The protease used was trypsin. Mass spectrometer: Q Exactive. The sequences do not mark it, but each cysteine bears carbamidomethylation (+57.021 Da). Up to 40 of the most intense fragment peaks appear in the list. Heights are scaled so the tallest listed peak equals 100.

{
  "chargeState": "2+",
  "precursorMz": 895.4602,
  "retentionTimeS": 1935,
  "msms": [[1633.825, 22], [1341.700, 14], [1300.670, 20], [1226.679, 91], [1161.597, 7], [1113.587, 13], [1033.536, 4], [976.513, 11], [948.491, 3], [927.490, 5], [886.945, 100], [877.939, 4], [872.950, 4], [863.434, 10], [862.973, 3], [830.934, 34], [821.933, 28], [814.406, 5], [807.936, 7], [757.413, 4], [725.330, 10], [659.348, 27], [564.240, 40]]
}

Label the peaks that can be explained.
b(4) 564.240, b(11) 2+ 659.348, b(13) 2+ 757.413, y(7) 814.406, b(14) 2+ 821.933, b(7) 863.434, precursor-NH3 2+ 886.945, y(8) 927.490, b(8) 976.513, b(9) 1033.536, y(10) 1113.587, b(10) 1161.597, y(11) 1226.679, b(11)-NH3 1300.670, y(12) 1341.700, y(14) 1633.825

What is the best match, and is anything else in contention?
RYEDISVLGQRPVEE
Chance of being right: 0.99

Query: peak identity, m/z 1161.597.
m/z 1161.597 is b(10): the first 10 residues (RYEDISVLGQ), charge 1+.